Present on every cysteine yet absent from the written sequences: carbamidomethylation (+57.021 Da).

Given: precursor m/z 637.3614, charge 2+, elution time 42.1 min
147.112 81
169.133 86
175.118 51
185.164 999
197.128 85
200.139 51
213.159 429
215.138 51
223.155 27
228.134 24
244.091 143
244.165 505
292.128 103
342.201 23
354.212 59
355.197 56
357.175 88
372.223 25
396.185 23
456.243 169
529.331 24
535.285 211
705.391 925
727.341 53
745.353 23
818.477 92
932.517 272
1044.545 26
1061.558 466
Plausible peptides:
  VIENIGIYQPK (99%)
Calculated monoisotopic mass: 1272.7078 Da; Precursor mass error: +0.4 ppm; Matched intensity: 91%; Backbone bonds with an ion: 8 of 10; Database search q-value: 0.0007; Order taken from the database: V1-I2, G6-I7
Fragment ions: y1+ at 147.112; a2+ at 185.164; NI-CO internal at 200.139; b2+ at 213.159; NI internal at 228.134; EN internal at 244.091; y2+ at 244.165; YQ internal at 292.128; b3+ at 342.201; y3-H2O+ at 354.212; y3-NH3+ at 355.197; IEN internal at 357.175; y3+ at 372.223; b4+ at 456.243; y4+ at 535.285; y6+ at 705.391; y7+ at 818.477; y8+ at 932.517; y9+ at 1061.558

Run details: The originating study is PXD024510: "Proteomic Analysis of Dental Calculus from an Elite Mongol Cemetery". Sample details: organism: Homo sapiens; material: dental calculus (archaeological); extract: SP3 protein extraction, trypsin digest. Enzymatic digestion was performed using trypsin. Data were collected on Q Exactive.